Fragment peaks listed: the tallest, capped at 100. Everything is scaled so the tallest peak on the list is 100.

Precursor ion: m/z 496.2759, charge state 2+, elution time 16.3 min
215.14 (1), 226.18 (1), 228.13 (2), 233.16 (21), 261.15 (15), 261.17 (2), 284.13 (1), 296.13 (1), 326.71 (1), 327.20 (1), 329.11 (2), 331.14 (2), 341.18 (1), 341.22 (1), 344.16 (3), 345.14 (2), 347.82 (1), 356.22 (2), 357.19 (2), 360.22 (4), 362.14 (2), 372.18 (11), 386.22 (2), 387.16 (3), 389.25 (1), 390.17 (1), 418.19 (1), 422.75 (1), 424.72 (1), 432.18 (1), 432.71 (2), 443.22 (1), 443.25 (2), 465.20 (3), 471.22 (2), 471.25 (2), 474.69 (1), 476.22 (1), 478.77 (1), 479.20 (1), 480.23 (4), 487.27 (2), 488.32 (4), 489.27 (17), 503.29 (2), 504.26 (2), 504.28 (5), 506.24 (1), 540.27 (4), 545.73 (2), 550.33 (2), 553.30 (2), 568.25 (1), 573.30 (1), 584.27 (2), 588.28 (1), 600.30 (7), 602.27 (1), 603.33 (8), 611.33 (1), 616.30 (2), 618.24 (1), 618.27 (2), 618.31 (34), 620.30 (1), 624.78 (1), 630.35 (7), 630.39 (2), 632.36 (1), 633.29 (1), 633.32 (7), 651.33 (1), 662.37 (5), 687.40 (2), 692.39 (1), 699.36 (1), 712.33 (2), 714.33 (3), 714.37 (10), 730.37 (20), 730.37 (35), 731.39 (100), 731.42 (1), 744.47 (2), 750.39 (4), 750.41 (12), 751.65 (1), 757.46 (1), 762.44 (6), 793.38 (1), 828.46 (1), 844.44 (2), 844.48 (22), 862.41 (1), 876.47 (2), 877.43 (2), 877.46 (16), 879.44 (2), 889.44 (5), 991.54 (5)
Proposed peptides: {"FLLEEVNK": "99%"}
Molecular formula: C46H74N10O14; Calculated mass: 990.5386 Da; Taxon: Saccharomyces cerevisiae; Precursor neutral mass: 990.537 Da
Fragment ions:
- a2, 233.16
- y2, 261.15
- int. LLE, 356.22
- y6-18(2+), 357.19
- y3, 360.22
- int. LEE, 372.18
- y7(2+), 422.75
- y4-18, 471.25
- precursor-18(2+), 487.27
- y4, 489.27
- b4, 503.29
- y5-18, 600.30
- y5, 618.31
- y6-17, 714.37
- b6, 731.39
- y7, 844.48
- precursor, 991.54

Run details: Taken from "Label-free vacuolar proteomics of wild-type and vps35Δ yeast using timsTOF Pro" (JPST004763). Sampled organism(s): Saccharomyces cerevisiae. Recorded for this sample: strain: BY4741; material: isolated vacuoles; genotype: vps35 deletion; time: stationary phase. Protease for the digest: trypsin. The spectra were recorded on timsTOF Pro.